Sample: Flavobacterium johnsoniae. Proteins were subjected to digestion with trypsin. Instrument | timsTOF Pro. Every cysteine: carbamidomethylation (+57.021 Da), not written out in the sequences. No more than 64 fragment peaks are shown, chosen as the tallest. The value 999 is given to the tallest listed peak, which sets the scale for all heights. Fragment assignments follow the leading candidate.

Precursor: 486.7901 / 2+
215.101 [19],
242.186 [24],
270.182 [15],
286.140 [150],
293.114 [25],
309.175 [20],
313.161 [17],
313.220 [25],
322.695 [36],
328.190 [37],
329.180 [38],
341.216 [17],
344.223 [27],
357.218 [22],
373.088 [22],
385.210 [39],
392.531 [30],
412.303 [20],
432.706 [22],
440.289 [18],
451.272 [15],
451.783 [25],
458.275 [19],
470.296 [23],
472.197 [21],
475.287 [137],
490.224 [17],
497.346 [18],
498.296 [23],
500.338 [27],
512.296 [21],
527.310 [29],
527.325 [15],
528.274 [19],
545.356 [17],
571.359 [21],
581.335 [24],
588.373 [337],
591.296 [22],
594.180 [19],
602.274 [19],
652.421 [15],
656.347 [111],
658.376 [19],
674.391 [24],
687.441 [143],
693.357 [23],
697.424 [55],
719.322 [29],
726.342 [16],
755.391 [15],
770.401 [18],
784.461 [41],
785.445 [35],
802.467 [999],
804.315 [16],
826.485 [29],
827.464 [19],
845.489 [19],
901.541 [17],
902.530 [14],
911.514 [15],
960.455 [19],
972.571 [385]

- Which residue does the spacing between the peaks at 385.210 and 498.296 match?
  Spacing 113.086 -> leucine or isoleucine (L/I), residue mass 113.084.

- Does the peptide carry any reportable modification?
  The answer is no.

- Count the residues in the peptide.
  Residue count: 9.

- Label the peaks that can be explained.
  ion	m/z
y4	475.287
y5	588.373
y6	687.441
y6^2	344.223
y7	802.467
y8	901.541
y8^2	451.272
b3	286.140
b4	385.210
b5	498.296
b7	697.424
y3-H2O	329.180
y7-H2O	784.461
y7-NH3	785.445
a5	470.296
prec	972.571
VD internal	215.101
IK internal	242.186
DVI internal	328.190

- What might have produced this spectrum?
  AVDVIKAEK (high)

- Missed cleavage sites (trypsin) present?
  1: after K6.